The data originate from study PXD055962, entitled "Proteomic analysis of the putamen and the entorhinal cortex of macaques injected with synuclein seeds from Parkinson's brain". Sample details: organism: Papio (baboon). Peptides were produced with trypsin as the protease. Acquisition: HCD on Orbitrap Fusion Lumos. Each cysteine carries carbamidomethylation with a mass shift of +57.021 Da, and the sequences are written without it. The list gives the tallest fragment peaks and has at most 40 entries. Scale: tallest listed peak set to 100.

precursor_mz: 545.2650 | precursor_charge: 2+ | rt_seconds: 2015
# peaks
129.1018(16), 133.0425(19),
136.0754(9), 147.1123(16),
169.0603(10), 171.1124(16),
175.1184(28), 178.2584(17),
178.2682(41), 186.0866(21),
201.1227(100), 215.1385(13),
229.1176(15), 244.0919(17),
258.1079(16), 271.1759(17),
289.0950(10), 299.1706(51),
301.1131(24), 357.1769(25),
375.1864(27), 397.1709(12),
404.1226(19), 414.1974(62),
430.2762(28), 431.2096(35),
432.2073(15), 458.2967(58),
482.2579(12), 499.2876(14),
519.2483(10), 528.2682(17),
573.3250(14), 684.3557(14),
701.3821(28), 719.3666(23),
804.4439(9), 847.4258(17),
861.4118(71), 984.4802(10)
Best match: DLCQDPTIK [99%]
Mods: only the fixed ones
Precursor error: -1.6 ppm
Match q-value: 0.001
Protein: ADP-ribosyl cyclase/cyclic ADP-ribose hydrolase 1 (CD38, A0A096NZG8)
Location: 253-261
Observed mass: 1088.515 Da
Peak annotations: 129.1018 is y1-H2O, 133.0425 is imm. C(cam), 147.1123 is y1, 201.1227 is a2, 229.1176 is b2, 404.1226 is int(CQD), 431.2096 is y7^2, 458.2967 is y4, 573.3250 is y5, 684.3557 is y6-NH3, 701.3821 is y6, 861.4118 is y7